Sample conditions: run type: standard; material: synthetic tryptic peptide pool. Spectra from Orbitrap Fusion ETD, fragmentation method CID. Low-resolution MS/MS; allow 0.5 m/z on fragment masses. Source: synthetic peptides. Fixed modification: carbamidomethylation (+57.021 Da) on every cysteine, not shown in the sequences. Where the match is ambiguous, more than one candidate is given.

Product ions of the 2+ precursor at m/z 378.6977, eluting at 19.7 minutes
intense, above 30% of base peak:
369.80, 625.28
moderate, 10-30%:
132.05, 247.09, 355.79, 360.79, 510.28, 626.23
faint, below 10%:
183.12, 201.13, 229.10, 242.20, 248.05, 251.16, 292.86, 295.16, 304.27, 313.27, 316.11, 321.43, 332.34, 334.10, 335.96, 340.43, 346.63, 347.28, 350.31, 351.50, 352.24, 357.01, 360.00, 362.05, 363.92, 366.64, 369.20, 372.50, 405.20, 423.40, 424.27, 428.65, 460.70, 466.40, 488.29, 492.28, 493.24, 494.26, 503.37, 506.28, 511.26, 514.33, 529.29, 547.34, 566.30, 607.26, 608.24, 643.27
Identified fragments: 132.05: y1, 247.09: y2, 506.28: y5, 251.16: b2, 352.24: b3, 510.28: b5, 625.28: b6, 229.10: y2-H2O, 492.28: b5-H2O, 607.26: b6-H2O, 313.27: b6 2+ or y6-H2O 2+, 369.80: precursor-H2O 2+, 493.24: b5-H2O 13C, 511.26: b5 13C, 608.24: b6-H2O 13C, 626.23: b6 13C
Best hit: LHTASDL, probability 99%
PTMs: none; Formula: C32H53N9O12; Precursor error: -0.7 ppm; Intensity explained: 69%; Cleavages seen: 4 of 6; Precursor neutral mass: 755.381 Da; Peptide ends: one end was not made by the enzyme; Residues whose order the peaks leave open: L1-H2, A4-S5